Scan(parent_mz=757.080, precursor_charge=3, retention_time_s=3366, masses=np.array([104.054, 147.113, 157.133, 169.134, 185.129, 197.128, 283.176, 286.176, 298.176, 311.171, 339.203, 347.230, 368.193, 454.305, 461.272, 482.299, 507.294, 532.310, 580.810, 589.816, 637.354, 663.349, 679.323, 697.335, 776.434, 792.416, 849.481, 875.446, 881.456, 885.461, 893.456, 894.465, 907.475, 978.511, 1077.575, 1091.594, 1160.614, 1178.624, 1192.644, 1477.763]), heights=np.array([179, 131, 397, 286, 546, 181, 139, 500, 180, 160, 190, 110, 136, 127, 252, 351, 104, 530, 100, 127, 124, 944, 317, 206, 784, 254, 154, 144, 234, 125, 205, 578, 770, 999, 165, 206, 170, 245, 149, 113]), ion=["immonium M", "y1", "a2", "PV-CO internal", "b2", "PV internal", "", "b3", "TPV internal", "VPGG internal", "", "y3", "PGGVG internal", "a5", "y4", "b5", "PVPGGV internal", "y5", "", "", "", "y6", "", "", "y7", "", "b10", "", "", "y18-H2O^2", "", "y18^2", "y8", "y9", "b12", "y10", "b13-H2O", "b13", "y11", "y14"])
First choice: AITPVPGGVGPMTIAMLMANTVK (confidence 99%)
Mods: none
Matched intensity: 82%
Protein: Bifunctional protein FolD (folD, B2UM17)
Location: 261-283
Neutral mass: 2268.218 Da
Order not fixed by the main ion series: A1-I2, P4-V5, P6-V9, P11-M12, T21-V22

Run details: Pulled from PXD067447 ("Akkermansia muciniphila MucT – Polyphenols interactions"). The material is from Akkermansia muciniphila ATCC BAA-835. The sample: strain: MucT (ATCC BAA-835); material: cells; medium: basal medium; treatment: vehicle control; time: 21 h. Proteolytic enzyme: trypsin. Spectra were acquired by HCD fragmentation; the instrument was Orbitrap Exploris 480.